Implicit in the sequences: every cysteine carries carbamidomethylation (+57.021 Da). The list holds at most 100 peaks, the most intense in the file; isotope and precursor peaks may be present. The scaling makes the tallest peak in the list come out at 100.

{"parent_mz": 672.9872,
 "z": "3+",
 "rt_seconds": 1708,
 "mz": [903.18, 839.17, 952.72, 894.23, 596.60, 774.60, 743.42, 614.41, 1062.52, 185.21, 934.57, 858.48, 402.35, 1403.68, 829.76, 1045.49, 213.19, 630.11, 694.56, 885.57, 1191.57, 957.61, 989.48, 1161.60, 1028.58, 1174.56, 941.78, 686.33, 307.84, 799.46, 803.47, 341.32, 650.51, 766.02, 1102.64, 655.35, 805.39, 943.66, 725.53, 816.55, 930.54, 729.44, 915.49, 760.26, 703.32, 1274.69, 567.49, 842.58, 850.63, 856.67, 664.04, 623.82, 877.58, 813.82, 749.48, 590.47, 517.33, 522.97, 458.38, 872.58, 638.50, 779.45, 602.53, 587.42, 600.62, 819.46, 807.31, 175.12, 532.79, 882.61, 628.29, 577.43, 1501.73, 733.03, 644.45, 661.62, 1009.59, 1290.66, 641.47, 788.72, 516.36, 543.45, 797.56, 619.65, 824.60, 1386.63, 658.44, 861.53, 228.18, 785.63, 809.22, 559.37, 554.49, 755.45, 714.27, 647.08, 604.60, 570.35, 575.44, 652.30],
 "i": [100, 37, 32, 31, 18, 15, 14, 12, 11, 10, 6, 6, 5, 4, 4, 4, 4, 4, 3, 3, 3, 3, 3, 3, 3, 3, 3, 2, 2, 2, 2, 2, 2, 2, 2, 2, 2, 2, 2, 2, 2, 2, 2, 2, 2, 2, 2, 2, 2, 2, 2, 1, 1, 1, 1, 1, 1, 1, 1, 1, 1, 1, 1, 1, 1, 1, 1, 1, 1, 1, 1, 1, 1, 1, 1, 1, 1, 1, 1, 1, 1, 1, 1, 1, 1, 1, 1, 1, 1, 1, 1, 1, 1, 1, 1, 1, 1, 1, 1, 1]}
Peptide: IVQECERLMDEPDNIR
Estimated probability: 0.99
Modifications: only the fixed ones | Calculated monoisotopic mass: 2015.9405 Da | Error: -0.3 ppm | Intensity explained: 70% | Bond coverage: 12 of 15 | Measured neutral mass: 2015.940 Da
Peak identities: 402.35 y3, 614.41 y5, 307.84 y5++, 743.42 y6, 858.48 y7, 989.48 y8, 1102.64 y9, 630.11 y10++, 694.56 y11++, 774.60 y12++, 839.17 y13++, 903.18 y14++, 952.72 y15++, 213.19 b2, 341.32 b3, 1028.58 b8, 1403.68 b11, 894.23 y14-H2O++, 799.46 b13-H2O++, 185.21 a2, 596.60 y14-H2O+++ or y14-NH3+++

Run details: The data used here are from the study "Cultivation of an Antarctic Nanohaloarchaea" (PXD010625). Recorded for this sample: run type: fraction series; organism: Candidatus Nanohaloarchaeum antarcticus with Halorubrum lacusprofundi (enrichment co-culture); material: cells (whole cell protein extract); extract: SDS-PAGE gel slice, in-gel trypsin digest; fraction: gel slice 95-175 kDa. The protease here was trypsin. Data were collected on Orbitrap Fusion Lumos. Low-resolution MS/MS; allow 0.5 m/z on fragment masses.